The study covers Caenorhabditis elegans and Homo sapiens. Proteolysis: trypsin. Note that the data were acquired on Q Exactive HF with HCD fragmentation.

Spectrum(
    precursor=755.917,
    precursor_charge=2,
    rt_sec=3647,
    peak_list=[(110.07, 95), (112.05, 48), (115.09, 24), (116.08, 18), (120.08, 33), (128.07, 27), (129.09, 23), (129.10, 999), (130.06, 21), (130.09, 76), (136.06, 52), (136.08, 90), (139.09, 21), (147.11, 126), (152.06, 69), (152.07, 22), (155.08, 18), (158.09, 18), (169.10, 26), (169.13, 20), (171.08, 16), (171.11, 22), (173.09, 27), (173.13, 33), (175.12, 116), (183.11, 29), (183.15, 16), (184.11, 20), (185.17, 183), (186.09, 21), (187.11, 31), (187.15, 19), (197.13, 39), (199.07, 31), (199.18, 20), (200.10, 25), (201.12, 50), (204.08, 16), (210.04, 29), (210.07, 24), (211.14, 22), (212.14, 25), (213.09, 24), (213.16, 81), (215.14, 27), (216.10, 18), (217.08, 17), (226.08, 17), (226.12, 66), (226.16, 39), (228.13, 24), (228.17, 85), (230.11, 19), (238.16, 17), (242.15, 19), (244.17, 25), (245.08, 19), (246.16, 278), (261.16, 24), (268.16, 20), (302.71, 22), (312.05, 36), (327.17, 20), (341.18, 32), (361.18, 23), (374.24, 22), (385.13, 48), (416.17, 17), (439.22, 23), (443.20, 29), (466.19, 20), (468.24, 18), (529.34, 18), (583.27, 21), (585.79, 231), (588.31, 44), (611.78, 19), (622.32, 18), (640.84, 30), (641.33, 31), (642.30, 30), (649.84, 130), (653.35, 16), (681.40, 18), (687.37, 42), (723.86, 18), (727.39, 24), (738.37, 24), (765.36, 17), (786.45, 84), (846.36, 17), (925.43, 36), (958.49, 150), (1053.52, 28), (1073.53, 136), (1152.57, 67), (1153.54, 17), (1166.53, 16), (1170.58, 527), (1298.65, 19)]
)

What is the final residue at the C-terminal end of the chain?
R (arginine).

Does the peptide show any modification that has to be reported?
Yes, namely deamidation on N5.

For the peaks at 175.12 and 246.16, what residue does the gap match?
The spacing comes out at 71.04. That corresponds to alanine (A), residue mass 71.04.

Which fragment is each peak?
158.09 (y1-NH3), 175.12 (y1), 185.17 (a2), 213.16 (b2), 246.16 (y2), 341.18 (internal KPN(+0.98)), 361.18 (y3), 385.13 (internal PN(+0.98)GD), 583.27 (internal PN(+0.98)GDVV), 585.79 (y11^2+), 588.31 (y5), 640.84 (y12-H2O^2+), 641.33 (y12-NH3^2+), 649.84 (y12^2+), 687.37 (y6), 786.45 (y7), 958.49 (y9), 1073.53 (y10), 1152.57 (y11-H2O), 1153.54 (y11-NH3), 1170.58 (y11)

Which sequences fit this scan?
IVKPN(+0.98)GDVVVQDAR
Chance of being right: 99%